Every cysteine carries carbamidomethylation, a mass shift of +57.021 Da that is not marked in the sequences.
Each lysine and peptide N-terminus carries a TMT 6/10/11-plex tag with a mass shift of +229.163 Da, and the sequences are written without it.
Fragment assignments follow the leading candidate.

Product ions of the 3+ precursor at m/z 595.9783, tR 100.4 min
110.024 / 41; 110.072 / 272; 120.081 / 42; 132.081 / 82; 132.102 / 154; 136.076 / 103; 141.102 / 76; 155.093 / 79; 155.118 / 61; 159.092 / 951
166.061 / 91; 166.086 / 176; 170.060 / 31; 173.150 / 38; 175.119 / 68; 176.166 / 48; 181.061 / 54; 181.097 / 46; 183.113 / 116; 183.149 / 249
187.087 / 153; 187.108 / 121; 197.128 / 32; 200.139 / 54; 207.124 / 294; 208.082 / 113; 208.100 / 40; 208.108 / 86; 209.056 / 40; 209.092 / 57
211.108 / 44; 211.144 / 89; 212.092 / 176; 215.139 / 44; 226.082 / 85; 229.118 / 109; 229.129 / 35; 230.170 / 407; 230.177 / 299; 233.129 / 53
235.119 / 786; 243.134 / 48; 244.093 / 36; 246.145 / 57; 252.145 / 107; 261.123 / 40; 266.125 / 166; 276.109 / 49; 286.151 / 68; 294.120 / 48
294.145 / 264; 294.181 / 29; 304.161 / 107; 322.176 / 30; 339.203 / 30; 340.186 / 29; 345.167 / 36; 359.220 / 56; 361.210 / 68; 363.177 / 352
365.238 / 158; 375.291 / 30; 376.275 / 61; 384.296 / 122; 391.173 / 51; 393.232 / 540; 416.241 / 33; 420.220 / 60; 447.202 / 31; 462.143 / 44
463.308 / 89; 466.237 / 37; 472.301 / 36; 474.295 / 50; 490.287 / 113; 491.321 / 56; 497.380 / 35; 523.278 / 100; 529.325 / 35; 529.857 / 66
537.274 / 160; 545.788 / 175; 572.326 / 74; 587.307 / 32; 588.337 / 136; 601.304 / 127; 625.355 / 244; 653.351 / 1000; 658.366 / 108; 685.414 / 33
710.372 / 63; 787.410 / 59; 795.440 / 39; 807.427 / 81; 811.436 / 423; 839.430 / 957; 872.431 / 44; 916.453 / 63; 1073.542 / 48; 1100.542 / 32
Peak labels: [(132.102, "y1"), (246.145, "y2"), (393.232, "b1"), (490.287, "b2"), (653.351, "b3"), (839.430, "b4"), (1073.542, "b6"), (537.274, "b6++"), (601.304, "b7++"), (229.118, "y2-NH3"), (365.238, "a1"), (625.355, "a3"), (811.436, "a4"), (322.176, "internal PIE-H2O"), (339.203, "internal QPI"), (340.186, "internal PIE"), (363.177, "internal PHQ"), (447.202, "internal PYW"), (110.072, "immonium H"), (136.076, "immonium Y"), (159.092, "immonium W"), (230.170, "whole tag")]
Peptide call: YPYWPHQPIENL
Confidence: secure
Modifications: only the fixed ones
Molecular formula: C84[13C]4H121N18[15N]O21
Mass error: +2.3 ppm
Matched intensity: 48%
Bond coverage: 8 of 11
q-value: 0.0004
Species: Homo sapiens
Observed mass: 1784.913 Da
Order not fixed by the main ion series: P5-H6, P8-E10

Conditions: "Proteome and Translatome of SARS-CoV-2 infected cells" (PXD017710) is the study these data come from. The biological material was derived from Homo sapiens. Recorded for this sample: run type: fraction series; material: cells; fraction: 4. Digestion: trypsin. Run on Q Exactive HF, fragmented with HCD.